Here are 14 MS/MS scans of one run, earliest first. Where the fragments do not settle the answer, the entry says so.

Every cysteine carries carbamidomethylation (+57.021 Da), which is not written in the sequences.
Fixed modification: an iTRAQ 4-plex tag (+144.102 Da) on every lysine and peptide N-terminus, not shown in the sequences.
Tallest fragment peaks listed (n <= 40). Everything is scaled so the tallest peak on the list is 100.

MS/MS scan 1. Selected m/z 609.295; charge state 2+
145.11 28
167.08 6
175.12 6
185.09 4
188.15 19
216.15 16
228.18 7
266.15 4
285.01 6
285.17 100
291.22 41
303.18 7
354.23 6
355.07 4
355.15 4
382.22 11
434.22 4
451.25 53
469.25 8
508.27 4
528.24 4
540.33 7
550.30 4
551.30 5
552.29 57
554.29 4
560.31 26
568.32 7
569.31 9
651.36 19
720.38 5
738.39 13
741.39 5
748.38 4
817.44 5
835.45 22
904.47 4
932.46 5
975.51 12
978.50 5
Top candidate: AS(ph)PSVTCK
Chance of being right: 99%
Labelled peaks: cleaved tag (145.11), int PS-H2O (167.08), int PS (185.09), a1 (188.15), b1 (216.15), b2-H3PO4 (285.17), y1 (291.22), a2 (355.15), b3-H3PO4 (382.22), y2-NH3 (434.22), y2 (451.25), b4-H3PO4 (469.25), y3 (552.29), prec-H3PO4++ (560.31), b5-H3PO4 (568.32), y4 (651.36), y5-H2O (720.38), y5 (738.39), y6-H2O (817.44), y6 (835.45), y7-H3PO4 (904.47)

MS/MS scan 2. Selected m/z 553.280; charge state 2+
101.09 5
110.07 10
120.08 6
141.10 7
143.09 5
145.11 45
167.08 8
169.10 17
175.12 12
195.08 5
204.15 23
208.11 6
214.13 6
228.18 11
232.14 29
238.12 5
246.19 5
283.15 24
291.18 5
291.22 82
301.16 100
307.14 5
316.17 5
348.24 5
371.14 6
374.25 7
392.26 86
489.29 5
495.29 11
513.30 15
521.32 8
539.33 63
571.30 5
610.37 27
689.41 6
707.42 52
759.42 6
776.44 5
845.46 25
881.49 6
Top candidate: SS(ph)PAFTK
Chance of being right: 99%
Labelled peaks: Imm-F (120.08), int PA-CO (141.10), cleaved tag (145.11), int PA (169.10), a1 (204.15), b1 (232.14), y1 (291.22), b2-H3PO4 (301.16), int PAF (316.17), a2 (371.14), y2-H2O (374.25), y2 (392.26), y3-H2O (521.32), y3 (539.33), y4 (610.37), y5-H2O (689.41), y5 (707.42), y6-H3PO4 (776.44)

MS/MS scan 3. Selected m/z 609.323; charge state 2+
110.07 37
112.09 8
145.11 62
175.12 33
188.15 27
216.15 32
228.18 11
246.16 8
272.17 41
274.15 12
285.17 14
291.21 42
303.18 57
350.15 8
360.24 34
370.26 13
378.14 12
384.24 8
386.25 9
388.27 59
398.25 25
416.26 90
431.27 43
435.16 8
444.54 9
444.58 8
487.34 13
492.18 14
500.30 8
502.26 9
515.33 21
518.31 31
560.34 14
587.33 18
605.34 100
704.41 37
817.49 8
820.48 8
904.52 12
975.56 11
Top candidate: ASLVSSAS(ph)K
Chance of being right: 95%
Labelled peaks: cleaved tag (145.11), a1 (188.15), b1 (216.15), b2-H2O (285.17), y1 (291.21), b2 (303.18), y2-H3PO4 (360.24), a3 (388.27), b3-H2O (398.25), b3 (416.26), y3-H3PO4 (431.27), a4 (487.34), b4 (515.33), y4-H3PO4 (518.31), prec-H3PO4++ (560.34), y5-H3PO4 (605.34), y6-H3PO4 (704.41), y7-H3PO4 (817.49), y8-H3PO4 (904.52)

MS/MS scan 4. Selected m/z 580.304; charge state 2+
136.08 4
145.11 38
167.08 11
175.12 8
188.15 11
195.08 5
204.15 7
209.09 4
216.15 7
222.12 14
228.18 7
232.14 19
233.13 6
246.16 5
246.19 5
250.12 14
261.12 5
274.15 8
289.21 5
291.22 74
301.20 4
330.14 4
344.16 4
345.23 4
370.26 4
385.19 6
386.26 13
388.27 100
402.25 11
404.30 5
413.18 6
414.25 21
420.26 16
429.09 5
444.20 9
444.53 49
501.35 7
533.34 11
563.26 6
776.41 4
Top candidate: SIS(ph)PYPK
Chance of being right: 99%
Labelled peaks: Imm-Y (136.08), cleaved tag (145.11), a1 (204.15), b1 (232.14), int PY-CO (233.13), int PY (261.12), y1 (291.22), b2 (345.23), y2-H2O (370.26), y2 (388.27), b3-H3PO4 (414.25)

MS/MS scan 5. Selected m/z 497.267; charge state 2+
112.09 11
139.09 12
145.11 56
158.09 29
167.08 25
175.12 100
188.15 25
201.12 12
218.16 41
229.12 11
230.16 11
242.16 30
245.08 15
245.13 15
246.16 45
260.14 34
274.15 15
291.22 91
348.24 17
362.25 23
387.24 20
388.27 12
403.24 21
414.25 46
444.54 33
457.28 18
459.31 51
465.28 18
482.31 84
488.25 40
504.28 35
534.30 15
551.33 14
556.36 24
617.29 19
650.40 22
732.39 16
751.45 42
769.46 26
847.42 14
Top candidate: TVS(ph)PPIR
Chance of being right: 99%
Labelled peaks: Imm-R-NH3 (112.09), cleaved tag (145.11), y1-NH3 (158.09), y1 (175.12), a1 (218.16), b1 (246.16), b3-H3PO4 (414.25), y4-NH3 (465.28), y4 (482.31), y5-H3PO4 (551.33), y6-H3PO4 (650.40)

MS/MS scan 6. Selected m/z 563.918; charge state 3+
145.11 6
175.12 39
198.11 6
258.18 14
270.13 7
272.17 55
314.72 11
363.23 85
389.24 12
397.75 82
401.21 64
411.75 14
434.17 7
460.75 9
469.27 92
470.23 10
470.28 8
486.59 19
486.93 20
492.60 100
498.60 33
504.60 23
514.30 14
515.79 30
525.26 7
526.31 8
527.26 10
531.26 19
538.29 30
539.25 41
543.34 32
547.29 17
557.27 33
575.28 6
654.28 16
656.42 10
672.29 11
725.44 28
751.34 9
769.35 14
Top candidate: RLEIS(ph)PDSS(ph)PER
Chance of being right: 95%
Competing matches: RLEIS(ph)PDS(ph)SPER - 5%
Labelled peaks, taking the likeliest candidate: cleaved tag (145.11), y1 (175.12), b3++ (272.17), b5-H3PO4++ (363.23), y3 (401.21), b6-H3PO4++ (411.75), y7++ (434.17), b7-H3PO4++ (469.27), b3-NH3 (526.31), prec-H3PO4+++ (531.26), b3 (543.34), y5-H3PO4 (557.27), b4 (656.42), y6-H3PO4 (672.29), b5-H3PO4 (725.44), y7-H3PO4 (769.35)

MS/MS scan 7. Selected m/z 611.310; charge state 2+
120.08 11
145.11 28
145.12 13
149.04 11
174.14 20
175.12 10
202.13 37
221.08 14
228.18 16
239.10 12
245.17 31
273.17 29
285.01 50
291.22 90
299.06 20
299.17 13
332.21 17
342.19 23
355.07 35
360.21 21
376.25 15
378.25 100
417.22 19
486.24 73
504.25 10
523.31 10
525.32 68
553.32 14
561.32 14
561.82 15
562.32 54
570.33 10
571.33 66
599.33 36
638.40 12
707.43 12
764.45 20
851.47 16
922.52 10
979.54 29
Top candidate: GASGS(ph)IFSK
Chance of being right: 99%
Labelled peaks: Imm-F (120.08), a1 (174.14), b1 (202.13), a2 (245.17), b2 (273.17), y1 (291.22), a3 (332.21), b3-H2O (342.19), b3 (360.21), y2 (378.25), b4 (417.22), b5-H3PO4 (486.24), y3 (525.32), prec-H3PO4++ (562.32), b6-H3PO4 (599.33), y4 (638.40), y5-H3PO4 (707.43), y6-H3PO4 (764.45), y7-H3PO4 (851.47), y8-H3PO4 (922.52)

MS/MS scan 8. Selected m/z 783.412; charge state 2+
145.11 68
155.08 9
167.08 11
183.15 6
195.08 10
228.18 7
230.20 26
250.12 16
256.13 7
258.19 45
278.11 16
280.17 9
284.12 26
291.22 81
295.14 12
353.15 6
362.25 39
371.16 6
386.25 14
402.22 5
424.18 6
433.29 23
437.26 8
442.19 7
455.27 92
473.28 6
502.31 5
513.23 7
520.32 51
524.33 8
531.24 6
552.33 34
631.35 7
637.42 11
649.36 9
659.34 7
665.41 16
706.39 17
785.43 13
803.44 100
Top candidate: LQS(ph)PLPGESAAK
Chance of being right: 99%
Labelled peaks: cleaved tag (145.11), int PG (155.08), a1 (230.20), b1 (258.19), int PGE (284.12), y1 (291.22), y2 (362.25), int PGES (371.16), b2 (386.25), y7++ (402.22), y3 (433.29), int PGESA (442.19), b3-H3PO4 (455.27), y4-H2O (502.31), int PGESAA (513.23), y4 (520.32), b4-H3PO4 (552.33), y5-H2O (631.35), y5 (649.36), b5-H3PO4 (665.41), y6 (706.39), y7-H2O (785.43), y7 (803.44)

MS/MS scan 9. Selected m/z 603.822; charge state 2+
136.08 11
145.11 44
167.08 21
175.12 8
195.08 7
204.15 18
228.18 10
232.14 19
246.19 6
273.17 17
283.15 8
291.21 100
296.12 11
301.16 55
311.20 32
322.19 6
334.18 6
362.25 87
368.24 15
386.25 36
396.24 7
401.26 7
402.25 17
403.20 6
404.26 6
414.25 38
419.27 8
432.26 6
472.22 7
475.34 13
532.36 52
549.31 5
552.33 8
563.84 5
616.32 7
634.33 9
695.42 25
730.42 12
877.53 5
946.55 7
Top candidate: SS(ph)LYGIAK
Chance of being right: 99%
Labelled peaks: Imm-Y (136.08), cleaved tag (145.11), a1 (204.15), b1 (232.14), y1 (291.21), b2-H3PO4 (301.16), int LYG (334.18), y2 (362.25), b3-H3PO4 (414.25), y3 (475.34), y4 (532.36), b5-H3PO4 (634.33), y5 (695.42), y7-H3PO4 (877.53)

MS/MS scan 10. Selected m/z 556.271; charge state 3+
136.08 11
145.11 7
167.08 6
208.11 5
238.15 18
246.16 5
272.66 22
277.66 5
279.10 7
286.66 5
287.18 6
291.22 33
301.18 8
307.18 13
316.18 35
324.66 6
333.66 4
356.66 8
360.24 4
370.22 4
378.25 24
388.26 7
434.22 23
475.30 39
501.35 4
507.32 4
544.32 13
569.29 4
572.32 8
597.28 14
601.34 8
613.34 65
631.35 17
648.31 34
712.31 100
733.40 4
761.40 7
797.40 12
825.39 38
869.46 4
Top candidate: AAM(ox)YDIISS(ph)PSK
Chance of being right: 98%
Labelled peaks: Imm-Y (136.08), cleaved tag (145.11), y3++ (238.15), y4-H3PO4++ (272.66), int YD (279.10), b2 (287.18), y1 (291.22), y5-H3PO4++ (316.18), y5-NH3++ (356.66), y2-H2O (360.24), b3-CH4SO (370.22), y2 (378.25), b3 (434.22), y3 (475.30), y4-H3PO4 (544.32), a4 (569.29), b4 (597.28), y5-H3PO4 (631.35), b5-CH4SO (648.31), b5 (712.31), b6-CH4SO (761.40), a6 (797.40), b6 (825.39)

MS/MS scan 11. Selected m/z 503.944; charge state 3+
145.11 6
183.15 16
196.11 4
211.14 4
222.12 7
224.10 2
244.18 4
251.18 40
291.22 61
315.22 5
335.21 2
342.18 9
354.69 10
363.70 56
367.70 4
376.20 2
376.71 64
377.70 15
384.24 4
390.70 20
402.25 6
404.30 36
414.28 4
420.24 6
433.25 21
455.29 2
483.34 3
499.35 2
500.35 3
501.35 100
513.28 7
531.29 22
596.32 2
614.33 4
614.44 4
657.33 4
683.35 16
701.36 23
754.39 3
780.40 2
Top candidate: VASETS(ph)PLPLK
Chance of being right: 70%
Competing matches: VASET(ph)SPLPLK - 30%
Labelled peaks, taking the likeliest candidate: cleaved tag (145.11), int PL-CO (183.15), int PL (211.14), b1 (244.18), y3++ (251.18), y1 (291.22), b2 (315.22), b3-H2O (384.24), b3 (402.25), y2 (404.30), y3-H2O (483.34), y3 (501.35), b4-H2O (513.28), b4 (531.29), b5-H2O (614.33), y4 (614.44), b6-H3PO4 (701.36)

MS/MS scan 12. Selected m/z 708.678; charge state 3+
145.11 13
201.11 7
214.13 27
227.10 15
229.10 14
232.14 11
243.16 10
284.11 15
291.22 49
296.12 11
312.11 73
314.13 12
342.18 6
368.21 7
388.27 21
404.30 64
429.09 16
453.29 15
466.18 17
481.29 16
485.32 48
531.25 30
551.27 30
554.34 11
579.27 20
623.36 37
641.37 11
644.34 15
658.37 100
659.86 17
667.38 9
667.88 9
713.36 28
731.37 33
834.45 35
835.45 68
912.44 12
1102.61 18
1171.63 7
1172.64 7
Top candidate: SPSDLSPESPMLSS(ph)PPK
Chance of being right: 80%
Competing matches: SPSDLSPES(ph)PMLSSPPK - 10%; SPSDLSPESPMLS(ph)SPPK - 5%
Labelled peaks, taking the likeliest candidate: cleaved tag (145.11), b1 (232.14), y3++ (243.16), y1 (291.22), int SPE-H2O (296.12), int SPE (314.13), int PML (342.18), y2 (388.27), y3 (485.32), b4 (531.25), y4-H3PO4 (554.34), y5-H3PO4 (641.37), b5 (644.34), b6-H2O (713.36), b6 (731.37)

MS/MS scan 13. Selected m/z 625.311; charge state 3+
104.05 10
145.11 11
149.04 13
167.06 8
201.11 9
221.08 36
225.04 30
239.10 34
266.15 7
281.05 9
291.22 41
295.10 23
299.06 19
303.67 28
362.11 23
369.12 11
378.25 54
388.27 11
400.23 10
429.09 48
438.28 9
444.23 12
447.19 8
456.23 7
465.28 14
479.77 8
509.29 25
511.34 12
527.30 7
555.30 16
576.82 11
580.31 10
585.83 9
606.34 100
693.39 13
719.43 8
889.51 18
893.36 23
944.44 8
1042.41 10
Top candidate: QNS(ph)VNSGMLLPMSK
Chance of being right: 95%
Labelled peaks: Imm-M (104.05), cleaved tag (145.11), y1 (291.22), y4++ (303.67), y2 (378.25), b3-H3PO4 (456.23), y3 (509.29), b4-H3PO4 (555.30), y4 (606.34), y5 (719.43), b7-H2O (893.36), b8-H3PO4 (944.44), b8 (1042.41)

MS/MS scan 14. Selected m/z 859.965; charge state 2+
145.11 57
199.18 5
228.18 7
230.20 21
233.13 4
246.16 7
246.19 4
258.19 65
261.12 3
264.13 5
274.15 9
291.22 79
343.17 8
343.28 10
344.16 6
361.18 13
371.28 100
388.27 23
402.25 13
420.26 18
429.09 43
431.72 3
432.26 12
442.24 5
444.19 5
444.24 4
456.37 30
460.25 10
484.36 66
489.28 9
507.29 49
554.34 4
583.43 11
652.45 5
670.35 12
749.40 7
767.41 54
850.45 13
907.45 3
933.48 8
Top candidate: LLIVSTT(ph)PYSEK
Chance of being right: 75%
Competing matches: LLIVS(ph)TTPYSEK - 15%
Labelled peaks, taking the likeliest candidate: cleaved tag (145.11), a1 (230.20), int PY-CO (233.13), b1 (258.19), int PY (261.12), y1 (291.22), a2 (343.28), b2 (371.28), y2-H2O (402.25), y2 (420.26), a3 (456.37), b3 (484.36), y3-H2O (489.28), y3 (507.29), b4 (583.43), b5-H2O (652.45), y4 (670.35), y5-H2O (749.40), y5 (767.41), y6-H3PO4 (850.45)

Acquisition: Source organism: Homo sapiens. Quantitative phosphoproteomics comparing a metastatic clone of the colorectal cancer cell line HCT116 with its non-metastatic parent clone. Peptides were produced with trypsin as the protease. MS instrument: LTQ Orbitrap Velos.